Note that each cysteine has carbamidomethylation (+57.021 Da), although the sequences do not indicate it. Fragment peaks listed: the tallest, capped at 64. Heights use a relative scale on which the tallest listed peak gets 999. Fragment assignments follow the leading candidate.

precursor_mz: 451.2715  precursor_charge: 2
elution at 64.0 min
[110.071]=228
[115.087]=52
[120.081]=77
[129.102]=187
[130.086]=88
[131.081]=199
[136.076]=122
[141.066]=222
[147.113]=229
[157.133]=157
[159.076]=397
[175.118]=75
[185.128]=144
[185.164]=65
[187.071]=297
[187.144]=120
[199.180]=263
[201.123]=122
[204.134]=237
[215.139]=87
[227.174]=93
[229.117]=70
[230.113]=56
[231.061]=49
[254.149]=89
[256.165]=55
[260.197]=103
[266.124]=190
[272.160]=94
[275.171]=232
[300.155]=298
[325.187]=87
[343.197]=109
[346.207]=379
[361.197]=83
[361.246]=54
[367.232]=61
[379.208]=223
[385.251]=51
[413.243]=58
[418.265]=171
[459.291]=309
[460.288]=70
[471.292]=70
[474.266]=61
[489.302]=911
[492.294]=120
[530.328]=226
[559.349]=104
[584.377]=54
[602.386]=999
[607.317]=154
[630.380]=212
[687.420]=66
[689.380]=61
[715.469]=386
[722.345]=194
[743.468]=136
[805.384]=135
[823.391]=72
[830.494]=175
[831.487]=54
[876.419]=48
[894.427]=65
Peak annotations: 129.102 y1-H2O+; 130.086 y1-NH3+; 147.113 y1+; 157.133 int(IA-CO); 159.076 a2+; 185.128 int(IA); 187.071 b2+; 187.144 int(TI-CO); 199.180 int(II-CO); 201.123 y4-NH3++; 215.139 int(TI); 227.174 int(II); 229.117 int(DI); 230.113 int(AGT); 260.197 y2+; 272.160 a3+; 300.155 b3+; 343.197 int(IAGT); 361.246 y3+; 413.243 b4+; 418.265 y4+; 471.292 y5-H2O+; 489.302 y5+; 584.377 y6-H2O+; 602.386 y6+; 715.469 y7+; 830.494 y8+
Candidate peptides:
  ADIIAGTIK - 0.99
Molecular formula: C40H72N10O13
Matched intensity: 54%
Backbone bonds with an ion: 8 of 8
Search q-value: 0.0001
Neutral mass: 900.528 Da
Stretches of unproven order: none
Probably mixed in: HQLLDDTALAAGK, 3+, precursor 451.58. Ions: 204.134 y2+; 266.124 b2+; 275.171 y3+; 346.207 y4+; 379.208 b3+; 459.291 y5+; 492.294 b4+; 530.328 y6+; 607.317 b5+; 722.345 b6+; 823.391 b7+; 894.427 b8+

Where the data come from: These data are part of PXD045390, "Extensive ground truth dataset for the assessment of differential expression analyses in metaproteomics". Digestion protease: trypsin. How were the spectra acquired? On Orbitrap Exploris 480, using HCD.